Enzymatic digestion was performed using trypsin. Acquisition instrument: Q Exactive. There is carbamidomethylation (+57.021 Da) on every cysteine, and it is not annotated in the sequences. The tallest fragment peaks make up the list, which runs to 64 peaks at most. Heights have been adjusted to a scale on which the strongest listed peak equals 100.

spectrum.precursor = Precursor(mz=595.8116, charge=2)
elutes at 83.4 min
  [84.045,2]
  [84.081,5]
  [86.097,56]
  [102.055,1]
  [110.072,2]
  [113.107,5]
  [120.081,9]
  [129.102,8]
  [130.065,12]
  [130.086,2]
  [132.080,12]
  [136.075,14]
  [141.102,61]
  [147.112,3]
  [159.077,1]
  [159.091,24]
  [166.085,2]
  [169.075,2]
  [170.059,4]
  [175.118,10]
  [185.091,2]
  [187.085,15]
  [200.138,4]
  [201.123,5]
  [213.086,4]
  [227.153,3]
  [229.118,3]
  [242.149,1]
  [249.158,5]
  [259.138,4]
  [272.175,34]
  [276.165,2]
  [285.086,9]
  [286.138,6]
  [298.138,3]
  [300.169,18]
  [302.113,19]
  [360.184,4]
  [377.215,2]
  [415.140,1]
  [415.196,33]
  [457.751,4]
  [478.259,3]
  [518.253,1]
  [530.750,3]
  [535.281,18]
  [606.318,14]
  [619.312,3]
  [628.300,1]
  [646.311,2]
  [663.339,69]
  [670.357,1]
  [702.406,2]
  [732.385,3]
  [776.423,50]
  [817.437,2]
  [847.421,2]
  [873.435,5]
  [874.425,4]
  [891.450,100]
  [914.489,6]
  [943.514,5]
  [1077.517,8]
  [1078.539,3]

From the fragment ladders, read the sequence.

Precursor neutral mass is 1189.609 Da (m/z 595.8116, charge state 2+).

Series: y; read from: C-terminus; start: water plus a proton (19.018):
y1 175.118: +156.100 = R
y2 276.165: +101.047 = T
y3 377.215: +101.050 = T
y4 478.259: +101.044 = T
y5 535.281: +57.022 = G
y6 606.318: +71.037 = A
y7 663.339: +57.021 = G
y8 776.423: +113.084 = L/I
y9 891.450: +115.027 = D
MH+ minus the last y ion: 299.17 = maybe L/I + W; order not shown

b series, N-terminal residue first, counted from a proton (1.007):
b2 300.169: +299.162 = maybe L/I + W; order not shown
b3 415.196: +115.027 = D

These steps get as far as [299.162 Da]DLGAGTTTR, leaving the gaps open. I and L are not distinguished.

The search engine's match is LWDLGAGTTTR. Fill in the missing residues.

299.162 Da is LW, whose residues add up to 299.163.
The peptide's calculated mass is 1189.609 Da.

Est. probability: 0.99
Labelled peaks:
175.118	y1
276.165	y2
377.215	y3
478.259	y4
535.281	y5
606.318	y6
663.339	y7
776.423	y8
891.450	y9
300.169	b2
415.196	b3
259.138	y2-NH3
360.184	y3-NH3
518.253	y5-NH3
646.311	y7-NH3
873.435	y9-H2O
874.425	y9-NH3
530.750	y10-NH3(2+)
272.175	a2
159.077	GT internal
201.123	DL-CO internal
229.118	DL internal
242.149	LGA internal
286.138	DLG internal
302.113	WD internal
86.097	immonium L/I
159.091	immonium W